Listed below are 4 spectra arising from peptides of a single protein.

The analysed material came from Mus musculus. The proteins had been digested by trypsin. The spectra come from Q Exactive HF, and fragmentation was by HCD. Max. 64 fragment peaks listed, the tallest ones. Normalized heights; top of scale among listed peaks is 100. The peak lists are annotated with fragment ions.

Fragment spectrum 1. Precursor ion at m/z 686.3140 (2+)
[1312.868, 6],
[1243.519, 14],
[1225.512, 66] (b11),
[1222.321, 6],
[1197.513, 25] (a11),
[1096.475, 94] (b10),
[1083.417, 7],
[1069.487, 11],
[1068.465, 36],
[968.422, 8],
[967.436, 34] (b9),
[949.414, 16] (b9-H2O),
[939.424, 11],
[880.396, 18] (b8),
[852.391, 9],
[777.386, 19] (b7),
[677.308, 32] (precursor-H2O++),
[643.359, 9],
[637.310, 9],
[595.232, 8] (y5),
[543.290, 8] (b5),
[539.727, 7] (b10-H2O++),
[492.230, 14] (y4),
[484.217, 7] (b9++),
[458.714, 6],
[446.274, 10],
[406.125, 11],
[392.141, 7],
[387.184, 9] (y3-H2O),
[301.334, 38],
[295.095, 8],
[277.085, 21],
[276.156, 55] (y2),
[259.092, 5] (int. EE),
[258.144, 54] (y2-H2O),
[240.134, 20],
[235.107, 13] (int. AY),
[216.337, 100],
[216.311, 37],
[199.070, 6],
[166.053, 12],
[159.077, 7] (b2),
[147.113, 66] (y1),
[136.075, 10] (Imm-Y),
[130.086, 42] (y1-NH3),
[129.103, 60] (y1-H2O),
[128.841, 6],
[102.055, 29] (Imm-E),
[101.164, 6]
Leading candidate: SALRDAYCSEEK
Chance of being right: 0.99
Could also be: none

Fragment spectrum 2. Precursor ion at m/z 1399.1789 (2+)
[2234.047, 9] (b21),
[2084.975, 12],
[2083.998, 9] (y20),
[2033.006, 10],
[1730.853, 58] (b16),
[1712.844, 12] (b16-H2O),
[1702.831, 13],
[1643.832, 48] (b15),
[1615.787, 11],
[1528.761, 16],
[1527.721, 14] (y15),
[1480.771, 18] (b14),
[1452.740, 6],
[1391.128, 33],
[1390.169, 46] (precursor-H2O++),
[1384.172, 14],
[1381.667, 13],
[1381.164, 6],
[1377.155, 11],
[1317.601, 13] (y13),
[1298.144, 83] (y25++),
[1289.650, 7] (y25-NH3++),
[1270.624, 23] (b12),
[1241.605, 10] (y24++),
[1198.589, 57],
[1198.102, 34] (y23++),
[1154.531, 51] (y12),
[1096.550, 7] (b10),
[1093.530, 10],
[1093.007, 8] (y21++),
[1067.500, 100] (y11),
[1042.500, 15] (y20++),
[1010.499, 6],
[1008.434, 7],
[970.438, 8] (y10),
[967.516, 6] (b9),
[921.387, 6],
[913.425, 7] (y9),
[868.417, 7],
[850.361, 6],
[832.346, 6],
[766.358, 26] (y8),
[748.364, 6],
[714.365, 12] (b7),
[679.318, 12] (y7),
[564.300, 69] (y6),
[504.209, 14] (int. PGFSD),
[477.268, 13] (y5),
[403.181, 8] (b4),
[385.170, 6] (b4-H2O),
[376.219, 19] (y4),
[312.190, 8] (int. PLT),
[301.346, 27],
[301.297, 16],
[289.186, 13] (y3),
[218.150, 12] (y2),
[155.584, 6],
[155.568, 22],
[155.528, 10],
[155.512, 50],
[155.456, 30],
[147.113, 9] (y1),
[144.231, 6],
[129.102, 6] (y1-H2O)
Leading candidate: SDISPLTPRESSPLYSPGFSDSTSAAK
Chance of being right: 0.99
Could also be: none

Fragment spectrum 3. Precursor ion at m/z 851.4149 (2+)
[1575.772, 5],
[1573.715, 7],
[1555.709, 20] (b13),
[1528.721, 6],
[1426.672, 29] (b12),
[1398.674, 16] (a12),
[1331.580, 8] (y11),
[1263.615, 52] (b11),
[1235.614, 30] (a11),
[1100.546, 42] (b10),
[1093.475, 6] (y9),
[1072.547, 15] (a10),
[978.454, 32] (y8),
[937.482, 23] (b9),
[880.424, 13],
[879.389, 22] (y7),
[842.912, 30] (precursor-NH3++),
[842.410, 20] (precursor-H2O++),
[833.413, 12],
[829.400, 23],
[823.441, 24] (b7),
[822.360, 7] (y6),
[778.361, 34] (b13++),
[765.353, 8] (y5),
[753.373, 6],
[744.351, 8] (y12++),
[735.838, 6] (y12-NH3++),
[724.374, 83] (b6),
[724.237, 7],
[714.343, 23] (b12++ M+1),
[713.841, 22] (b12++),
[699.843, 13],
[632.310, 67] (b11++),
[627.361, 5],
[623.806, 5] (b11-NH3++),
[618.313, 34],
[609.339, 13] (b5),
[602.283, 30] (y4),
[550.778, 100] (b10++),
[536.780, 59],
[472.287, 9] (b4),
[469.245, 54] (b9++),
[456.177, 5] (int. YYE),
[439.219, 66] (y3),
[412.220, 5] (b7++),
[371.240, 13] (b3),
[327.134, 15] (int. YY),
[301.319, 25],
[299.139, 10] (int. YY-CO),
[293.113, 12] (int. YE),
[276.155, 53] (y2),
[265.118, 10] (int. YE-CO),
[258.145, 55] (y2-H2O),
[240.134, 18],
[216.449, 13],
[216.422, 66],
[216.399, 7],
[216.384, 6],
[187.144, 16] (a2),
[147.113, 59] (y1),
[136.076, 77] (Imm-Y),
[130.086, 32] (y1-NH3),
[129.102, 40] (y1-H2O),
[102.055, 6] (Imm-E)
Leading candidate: TIRTHDVGGYYYEK
Chance of being right: 0.99
Could also be: none

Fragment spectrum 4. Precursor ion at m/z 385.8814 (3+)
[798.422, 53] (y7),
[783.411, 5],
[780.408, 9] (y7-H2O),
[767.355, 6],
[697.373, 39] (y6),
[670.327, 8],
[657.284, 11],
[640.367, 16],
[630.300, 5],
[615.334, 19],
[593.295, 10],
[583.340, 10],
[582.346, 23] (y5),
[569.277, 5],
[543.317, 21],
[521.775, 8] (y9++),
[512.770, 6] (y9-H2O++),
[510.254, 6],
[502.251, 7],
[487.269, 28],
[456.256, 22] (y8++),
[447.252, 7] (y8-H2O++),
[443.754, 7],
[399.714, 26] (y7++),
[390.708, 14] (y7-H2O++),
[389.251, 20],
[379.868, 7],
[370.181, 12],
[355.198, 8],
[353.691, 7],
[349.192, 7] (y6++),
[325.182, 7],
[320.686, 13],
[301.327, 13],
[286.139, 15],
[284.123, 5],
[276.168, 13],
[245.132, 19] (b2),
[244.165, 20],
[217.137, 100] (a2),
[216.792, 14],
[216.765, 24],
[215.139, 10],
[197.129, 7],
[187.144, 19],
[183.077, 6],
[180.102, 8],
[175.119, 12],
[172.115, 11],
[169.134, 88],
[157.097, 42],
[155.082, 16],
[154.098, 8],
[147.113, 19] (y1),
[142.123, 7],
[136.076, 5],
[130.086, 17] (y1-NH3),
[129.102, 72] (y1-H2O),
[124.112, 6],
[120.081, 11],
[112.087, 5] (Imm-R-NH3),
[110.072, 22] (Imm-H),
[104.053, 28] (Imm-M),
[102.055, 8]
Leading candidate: LMITDAARHK
Chance of being right: 0.99
Could also be: none

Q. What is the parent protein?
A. Microtubule-associated protein 1B (Map1b, P14873).